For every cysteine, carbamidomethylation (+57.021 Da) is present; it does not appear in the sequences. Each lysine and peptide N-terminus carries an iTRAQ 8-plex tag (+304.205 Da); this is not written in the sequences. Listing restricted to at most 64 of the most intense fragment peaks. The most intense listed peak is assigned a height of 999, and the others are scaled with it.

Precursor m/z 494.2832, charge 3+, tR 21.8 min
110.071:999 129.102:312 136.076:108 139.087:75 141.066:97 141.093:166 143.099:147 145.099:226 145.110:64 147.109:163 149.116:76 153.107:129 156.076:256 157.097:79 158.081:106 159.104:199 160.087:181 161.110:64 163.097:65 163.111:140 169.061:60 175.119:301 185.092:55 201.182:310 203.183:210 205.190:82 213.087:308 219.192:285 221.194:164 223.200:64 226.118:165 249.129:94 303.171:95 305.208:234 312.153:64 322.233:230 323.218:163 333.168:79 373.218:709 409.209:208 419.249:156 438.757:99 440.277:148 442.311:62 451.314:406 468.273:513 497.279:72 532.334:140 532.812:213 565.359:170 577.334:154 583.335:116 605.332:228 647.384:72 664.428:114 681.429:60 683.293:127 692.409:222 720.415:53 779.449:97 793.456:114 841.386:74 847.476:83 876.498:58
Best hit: YHPDVNK
Match confidence: firm, 99%
Also possible: none
Error: -1.2 ppm
Explained intensity: 31%
Protein's organism: Penaeus vannamei
Measured neutral mass: 1479.828 Da
Residues whose order the peaks leave open: none
Peaks accounted for: 110.071 imm. H | 136.076 imm. Y | 303.171 b2++ | 312.153 int(PDV) | 409.209 b4++ | 438.757 y5++ | 440.277 a1 | 451.314 y1 | 468.273 b1 | 565.359 y2 | 577.334 a2 | 605.332 b2 | 664.428 y3 | 779.449 y4 | 876.498 y5

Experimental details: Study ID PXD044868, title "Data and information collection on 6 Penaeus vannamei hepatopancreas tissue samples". Sample source (organism): Penaeus vannamei. Recorded for this sample: material: hepatopancreas; treatment: white spot syndrome virus infection; time: 12 h post infection. The proteins underwent trypsin digestion. For these measurements the instrument was Q Exactive HF.